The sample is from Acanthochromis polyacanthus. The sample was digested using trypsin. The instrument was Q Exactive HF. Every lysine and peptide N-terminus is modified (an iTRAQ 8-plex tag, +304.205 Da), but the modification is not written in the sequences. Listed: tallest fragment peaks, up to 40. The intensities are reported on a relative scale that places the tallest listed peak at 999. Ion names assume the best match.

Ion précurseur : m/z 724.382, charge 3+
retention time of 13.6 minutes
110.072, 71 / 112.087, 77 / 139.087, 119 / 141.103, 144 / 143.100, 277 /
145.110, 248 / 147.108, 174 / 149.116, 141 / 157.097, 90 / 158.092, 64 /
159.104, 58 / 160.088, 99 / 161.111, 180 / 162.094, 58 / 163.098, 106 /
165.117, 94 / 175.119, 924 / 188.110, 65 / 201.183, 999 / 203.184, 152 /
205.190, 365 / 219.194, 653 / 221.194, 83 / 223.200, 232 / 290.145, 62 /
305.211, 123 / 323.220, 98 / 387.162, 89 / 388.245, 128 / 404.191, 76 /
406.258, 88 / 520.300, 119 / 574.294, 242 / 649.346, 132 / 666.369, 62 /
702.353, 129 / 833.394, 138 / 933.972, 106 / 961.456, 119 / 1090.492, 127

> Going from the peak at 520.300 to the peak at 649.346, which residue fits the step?
Gap: 129.046 | Match: glutamate (E) | Residue mass: 129.043

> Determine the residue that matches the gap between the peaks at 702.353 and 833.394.
The peaks are 131.041 apart, matching methionine (M) with residue mass 131.040.

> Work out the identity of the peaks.
mz,ion
112.087,immonium R-NH3
158.092,y1-NH3
175.119,y1
290.145,y2
305.211,whole tag
387.162,y3-NH3
404.191,y3
406.258,b1
520.300,b2
574.294,y5
649.346,b3
702.353,y6
833.394,y7
961.456,y8
1090.492,y9

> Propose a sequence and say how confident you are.
TNEKEQMQGLNDR, 0.99

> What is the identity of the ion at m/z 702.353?
m/z 702.353 corresponds to y6, i.e. the last 6 residues (QGLNDR), charge 1+.

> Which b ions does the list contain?
b1, b2 and b3.

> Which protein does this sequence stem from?
Internexin neuronal intermediate filament protein, alpha b (A0A3Q1F529), residues 89 to 101.

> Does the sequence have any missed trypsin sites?
Total missed: 1 (after K4).